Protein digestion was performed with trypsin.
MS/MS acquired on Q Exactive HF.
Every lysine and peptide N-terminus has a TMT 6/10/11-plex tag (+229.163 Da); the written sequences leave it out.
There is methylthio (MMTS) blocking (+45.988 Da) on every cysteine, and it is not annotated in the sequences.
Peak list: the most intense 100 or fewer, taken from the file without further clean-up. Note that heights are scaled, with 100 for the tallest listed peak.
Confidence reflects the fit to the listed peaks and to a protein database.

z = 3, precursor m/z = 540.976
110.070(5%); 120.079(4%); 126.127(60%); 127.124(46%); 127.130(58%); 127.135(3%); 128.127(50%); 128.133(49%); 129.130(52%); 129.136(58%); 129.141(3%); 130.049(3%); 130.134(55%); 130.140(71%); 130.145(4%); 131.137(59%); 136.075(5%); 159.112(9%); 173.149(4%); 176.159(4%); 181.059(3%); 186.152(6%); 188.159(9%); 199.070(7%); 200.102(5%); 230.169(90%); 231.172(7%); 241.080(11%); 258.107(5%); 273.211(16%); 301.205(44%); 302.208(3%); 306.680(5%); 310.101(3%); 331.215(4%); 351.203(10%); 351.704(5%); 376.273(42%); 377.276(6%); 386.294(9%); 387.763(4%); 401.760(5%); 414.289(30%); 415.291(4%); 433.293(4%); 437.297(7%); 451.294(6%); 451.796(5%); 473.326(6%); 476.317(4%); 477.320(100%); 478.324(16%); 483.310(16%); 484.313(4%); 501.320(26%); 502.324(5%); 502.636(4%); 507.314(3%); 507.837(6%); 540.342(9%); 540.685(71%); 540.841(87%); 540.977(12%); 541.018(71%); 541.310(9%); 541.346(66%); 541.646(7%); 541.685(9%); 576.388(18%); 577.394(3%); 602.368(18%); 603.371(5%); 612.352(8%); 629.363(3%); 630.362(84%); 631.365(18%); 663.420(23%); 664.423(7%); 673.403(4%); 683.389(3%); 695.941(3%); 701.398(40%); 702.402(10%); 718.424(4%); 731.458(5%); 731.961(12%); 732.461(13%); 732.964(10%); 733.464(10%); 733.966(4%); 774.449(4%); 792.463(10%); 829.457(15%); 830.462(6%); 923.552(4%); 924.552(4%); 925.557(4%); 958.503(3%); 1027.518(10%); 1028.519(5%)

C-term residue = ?
K, lysine.

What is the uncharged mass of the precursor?
1619.906 Da, i.e. (m/z − 1.00728) × 3.

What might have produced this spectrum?
AISEAQESVTK, 0.99

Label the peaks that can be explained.
376.273,y1 +K
477.320,y2 +T
576.388,y3 +V
663.420,y4 +S
792.463,y5 +E
301.205,b1 +A
414.289,b2 +I
501.320,b3 +S
630.362,b4 +E
701.398,b5 +A
829.457,b6 +Q
958.503,b7 +E
774.449,y5-H2O
483.310,b3-H2O
612.352,b4-H2O
683.389,b5-H2O
1027.518,b8-H2O
273.211,a1
386.294,a2
473.326,a3
602.368,a4
673.403,a5
540.977,prec^3+
200.102,internal AQ
258.107,internal QE
230.169,tag ion
126.127,reporter ion
127.124,reporter ion
127.130,reporter ion
127.135,reporter ion
128.127,reporter ion
128.133,reporter ion
129.130,reporter ion
129.136,reporter ion
129.141,reporter ion
130.134,reporter ion
130.140,reporter ion
130.145,reporter ion
131.137,reporter ion
231.172,tag ion isotope
302.208,b1 isotope
377.276,y1 isotope
415.291,b2 isotope
478.324,y2 isotope
484.313,b3-H2O isotope
502.324,b3 isotope
541.310,prec^3+ isotope
541.646,prec^3+ 2nd isotope
577.394,y3 isotope
603.371,a4 isotope
631.365,b4 isotope
664.423,y4 isotope
702.402,b5 isotope
830.462,b6 isotope
1028.519,b8-H2O isotope